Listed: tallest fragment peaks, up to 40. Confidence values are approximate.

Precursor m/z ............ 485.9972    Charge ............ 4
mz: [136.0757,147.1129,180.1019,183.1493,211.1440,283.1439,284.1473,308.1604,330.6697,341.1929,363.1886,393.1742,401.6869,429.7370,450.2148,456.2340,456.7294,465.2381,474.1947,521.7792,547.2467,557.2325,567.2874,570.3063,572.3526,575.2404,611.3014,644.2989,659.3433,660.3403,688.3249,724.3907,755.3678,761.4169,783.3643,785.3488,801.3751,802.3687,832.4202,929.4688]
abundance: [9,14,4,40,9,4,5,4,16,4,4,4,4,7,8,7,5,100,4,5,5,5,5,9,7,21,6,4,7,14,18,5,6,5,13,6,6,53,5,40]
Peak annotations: 147.1129 y1 +K | 363.1886 y3 +SE | 832.4202 y7 | 929.4688 y8 +P | 465.2381 y8++ | 521.7792 y9++ +I | 570.3063 y10++ +P | 474.1947 b4 | 575.2404 b5 +T | 688.3249 b6 +L | 802.3687 b7 +N | 401.6869 b7++ | 450.2148 b8++ +P | 456.2340 y8-H2O++ | 456.7294 y8-NH3++ | 557.2325 b5-H2O | 785.3488 b7-NH3 | 393.1742 b7-NH3++ | 547.2467 a5 | 183.1493 int PI-CO | 211.1440 int PI | 341.1929 int PSR | 567.2874 int PSRPE
Best match: SDRDTLNPIPSRPESEK, 0.99
Modifications: none; Formula: C80H133N25O31; Intensity explained: 76%; Backbone bonds with an ion: 9 of 16; Neutral mass: 1939.960 Da; Residues whose order the peaks leave open: S1-D4, S11-E14, S15-E16

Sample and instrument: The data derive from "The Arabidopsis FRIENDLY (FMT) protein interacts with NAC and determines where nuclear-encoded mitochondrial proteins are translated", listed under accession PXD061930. Sample organism: Arabidopsis thaliana. Experimental condition: material: seedlings; time: 8 days growth, 6 h biotin labelling; medium: liquid medium; extract: streptavidin-purified biotinylated proteins, on-bead trypsin digest. Enzyme: trypsin. Acquisition was done on Q Exactive Plus.